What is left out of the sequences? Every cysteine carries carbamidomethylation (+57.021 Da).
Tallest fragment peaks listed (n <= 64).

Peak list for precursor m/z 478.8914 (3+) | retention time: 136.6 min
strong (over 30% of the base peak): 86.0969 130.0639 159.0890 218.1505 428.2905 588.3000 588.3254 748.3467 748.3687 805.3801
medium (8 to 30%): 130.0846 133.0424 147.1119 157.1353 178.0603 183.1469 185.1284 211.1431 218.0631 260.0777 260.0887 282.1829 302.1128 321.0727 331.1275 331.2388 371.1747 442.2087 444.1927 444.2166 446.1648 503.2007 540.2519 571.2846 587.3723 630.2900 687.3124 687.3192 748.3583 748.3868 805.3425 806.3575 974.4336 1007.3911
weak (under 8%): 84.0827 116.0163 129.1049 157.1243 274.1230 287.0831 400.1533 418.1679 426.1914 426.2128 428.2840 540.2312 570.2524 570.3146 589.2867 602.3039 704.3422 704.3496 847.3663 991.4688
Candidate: LASGDWGCCPIAK (secure)
Modified residues: only the fixed ones
Monoisotopic mass: 1433.6432 Da
Bond coverage: 9 of 12
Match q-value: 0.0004
Source protein: Granulin L homeolog isoform X1 (grn.L, A0A1L8ES81)
Annotation:
  147.1119 y1
  218.1505 y2
  331.2388 y3
  428.2840 y4
  588.3254 y5
  748.3467 y6
  805.3801 y7
  991.4688 y8
  185.1284 b2
  444.2166 b5
  630.2900 b6
  687.3124 b7
  847.3663 b8
  1007.3911 b9
  129.1049 y1-H2O
  130.0846 y1-NH3
  571.2846 y5-NH3
  974.4336 y8-NH3
  426.1914 b5-H2O
  157.1353 a2
  602.3039 a6
  183.1469 internal PI-CO
  211.1431 internal PI
  218.0631 internal GC
  260.0887 internal SGD
  274.1230 internal DW-CO
  282.1829 internal PIA
  302.1128 internal DW
  321.0727 internal CC
  331.1275 internal ASGD
  371.1747 internal CPI
  442.2087 internal CPIA
  446.1648 internal SGDW
  84.0827 Imm-K-NH3
  86.0969 Imm-L/I
  133.0424 Imm-C(cam)
  159.0890 Imm-W

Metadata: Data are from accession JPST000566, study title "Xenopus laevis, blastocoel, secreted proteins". Source organism: Xenopus laevis. Proteins were digested with trypsin.